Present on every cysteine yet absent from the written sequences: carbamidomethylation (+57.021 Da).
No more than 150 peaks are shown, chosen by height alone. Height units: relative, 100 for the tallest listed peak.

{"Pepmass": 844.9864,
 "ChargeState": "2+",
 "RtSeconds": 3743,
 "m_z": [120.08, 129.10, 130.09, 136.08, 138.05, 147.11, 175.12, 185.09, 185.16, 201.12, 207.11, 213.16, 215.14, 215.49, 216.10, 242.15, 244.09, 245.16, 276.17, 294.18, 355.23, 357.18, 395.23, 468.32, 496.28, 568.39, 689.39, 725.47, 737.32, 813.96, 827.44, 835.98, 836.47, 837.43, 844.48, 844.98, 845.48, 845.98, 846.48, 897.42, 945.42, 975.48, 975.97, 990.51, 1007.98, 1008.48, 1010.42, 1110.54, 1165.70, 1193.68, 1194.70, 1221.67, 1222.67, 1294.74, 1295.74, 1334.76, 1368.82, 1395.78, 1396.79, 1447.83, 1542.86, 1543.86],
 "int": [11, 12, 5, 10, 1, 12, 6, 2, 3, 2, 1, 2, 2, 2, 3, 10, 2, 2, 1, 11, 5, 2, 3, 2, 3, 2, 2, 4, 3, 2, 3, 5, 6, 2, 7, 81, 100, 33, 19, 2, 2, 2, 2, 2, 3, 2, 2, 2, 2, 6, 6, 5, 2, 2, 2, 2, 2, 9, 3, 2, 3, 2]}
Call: GAILITRPELETTFK
Confidence in the match: 99%
Elemental formula: C77H129N19O23 | Calculated mass: 1687.9509 Da | Precursor mass error: +4.4 ppm | Intensity explained: 79% | Source protein: Uncharacterized protein (A0A7M7J117) | Neutral mass: 1687.958 Da | Stretches of unproven order: G1-I3, T6-R7, P8-E11
Peak assignments: y1 at 147.11 | y2 at 294.18 | y3 at 395.23 | y4 at 496.28 | y12 at 1447.83 | b3 at 242.15 | b4 at 355.23 | b5 at 468.32 | b7 at 725.47 | b11 at 1193.68 | b12 at 1294.74 | b13 at 1395.78 | b14 at 1542.86 | y1-H2O at 129.10 | y1-NH3 at 130.09 | y2-H2O at 276.17 | b13-H2O++ at 689.39 | a11 at 1165.70 | parent-H2O++ at 835.98 | parent++ at 844.98 | internal-IT at 215.14 | imm F at 120.08 | parent++ M+1 at 845.48 | parent++ M+2 at 845.98 | parent++ M+3 at 846.48 | b12 M+1 at 1295.74 | b13 M+1 at 1396.79 | b14 M+1 at 1543.86

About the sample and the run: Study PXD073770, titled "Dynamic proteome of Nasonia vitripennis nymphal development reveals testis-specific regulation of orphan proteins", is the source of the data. The sample originates from Nasonia vitripennis. Proteolysis was carried out with trypsin. Spectra were acquired on Q Exactive HF.